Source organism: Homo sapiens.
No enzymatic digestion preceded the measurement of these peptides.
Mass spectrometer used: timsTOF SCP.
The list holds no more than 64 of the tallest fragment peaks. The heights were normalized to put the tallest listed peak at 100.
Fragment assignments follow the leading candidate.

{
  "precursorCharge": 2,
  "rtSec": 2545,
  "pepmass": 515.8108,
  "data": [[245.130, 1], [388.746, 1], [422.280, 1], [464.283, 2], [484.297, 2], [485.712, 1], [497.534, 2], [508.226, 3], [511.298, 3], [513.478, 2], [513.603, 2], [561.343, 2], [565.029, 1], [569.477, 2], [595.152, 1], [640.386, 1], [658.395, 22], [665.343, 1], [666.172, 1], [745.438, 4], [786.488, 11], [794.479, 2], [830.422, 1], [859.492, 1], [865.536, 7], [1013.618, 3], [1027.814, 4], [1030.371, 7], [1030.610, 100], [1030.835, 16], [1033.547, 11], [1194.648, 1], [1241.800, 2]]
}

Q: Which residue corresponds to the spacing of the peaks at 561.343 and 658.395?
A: Difference 97.052, in line with proline (P) (residue mass 97.053).

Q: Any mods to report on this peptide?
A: None.

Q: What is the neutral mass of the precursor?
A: 1029.607 Da, from (m/z − 1.00728) × 2.

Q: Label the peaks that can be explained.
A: b2 245.13, b7-H2O(2+) 388.75, int(PPKV) 422.28, y4 464.28, y5 561.34, y6 658.40, y7 786.49, b7 794.48, b8 865.54, precursor 1030.61

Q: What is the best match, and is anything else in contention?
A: PFKPPKVAF
Certainty: confident, 99%
Other possibilities: n/a

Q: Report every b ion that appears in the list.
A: b2, b7 and b8.

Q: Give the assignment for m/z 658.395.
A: The annotation at m/z 658.395 is y6, which stands for the last 6 residues (PPKVAF), charge 1+.